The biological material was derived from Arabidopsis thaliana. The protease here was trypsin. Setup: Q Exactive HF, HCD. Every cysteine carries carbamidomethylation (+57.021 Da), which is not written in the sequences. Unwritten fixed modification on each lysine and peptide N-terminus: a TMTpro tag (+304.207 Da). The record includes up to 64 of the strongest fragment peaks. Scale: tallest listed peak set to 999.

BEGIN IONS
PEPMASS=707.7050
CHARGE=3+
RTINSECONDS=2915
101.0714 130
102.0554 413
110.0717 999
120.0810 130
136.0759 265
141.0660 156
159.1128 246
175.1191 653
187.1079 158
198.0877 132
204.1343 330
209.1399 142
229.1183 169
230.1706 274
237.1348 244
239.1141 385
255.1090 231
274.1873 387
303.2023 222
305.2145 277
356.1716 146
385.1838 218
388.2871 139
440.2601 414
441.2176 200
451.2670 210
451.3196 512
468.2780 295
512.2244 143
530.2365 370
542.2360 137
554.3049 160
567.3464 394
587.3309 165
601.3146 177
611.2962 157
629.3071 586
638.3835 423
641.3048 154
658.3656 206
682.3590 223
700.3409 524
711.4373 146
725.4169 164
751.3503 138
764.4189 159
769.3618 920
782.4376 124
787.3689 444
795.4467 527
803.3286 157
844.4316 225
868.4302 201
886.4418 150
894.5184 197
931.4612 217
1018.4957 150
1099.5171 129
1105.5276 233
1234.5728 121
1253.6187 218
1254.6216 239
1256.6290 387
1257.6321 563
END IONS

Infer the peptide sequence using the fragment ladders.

The precursor ion (m/z 707.7050, charge 3+) has a neutral mass of 2120.093 Da.

Reading the y ions from the C-terminus, with water plus a proton (19.018) as the start:
y1 175.1191: +156.1013 = R
y3 441.2176: +266.0985 = possibly E + H
y4 554.3049: +113.0873 = L/I
y5 682.3590: +128.0541 = Q
y6 795.4467: +113.0877 = L/I
y7 894.5184: +99.0717 = V
From the last y ion up to MH+: 1226.58 = a gap, left open

The b series goes from the N-terminus, and its starting value is a proton (1.007):
b1 468.2780: +467.2707 = Y with the terminal +304.21
b2 567.3464: +99.0684 = V
b3 638.3835: +71.0371 = A
b4 725.4169: +87.0334 = S
b5 782.4376: +57.0207 = G
b ion 1099.5171: +317.0795 = a gap, left open

The complement of y 894.5184 lies 128.07 from b 1099.5171: Q

Together the steps give YVASG(317.0795 Da)QVLQL(266.0985 Da)R, with each open stretch written as its mass. Leu and Ile weigh the same, so both are written L.

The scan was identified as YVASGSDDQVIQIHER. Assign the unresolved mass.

SDD accounts for the 317.0795 gap (calc. 317.086).
HE accounts for the 266.0985 gap (calc. 266.102).
The whole peptide comes to 2120.082 Da, against 2120.093 measured.

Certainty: 0.99
Assignments: y1 = 175.1191; y3 = 441.2176; y4 = 554.3049; y5 = 682.3590; y6 = 795.4467; y7 = 894.5184; b1 = 468.2780; b2 = 567.3464; b3 = 638.3835; b4 = 725.4169; b5 = 782.4376; b8 = 1099.5171; y14-NH3²⁺ = 769.3618; imm Q = 101.0714; imm E = 102.0554; imm H = 110.0717; imm Y = 136.0759; intact tag = 305.2145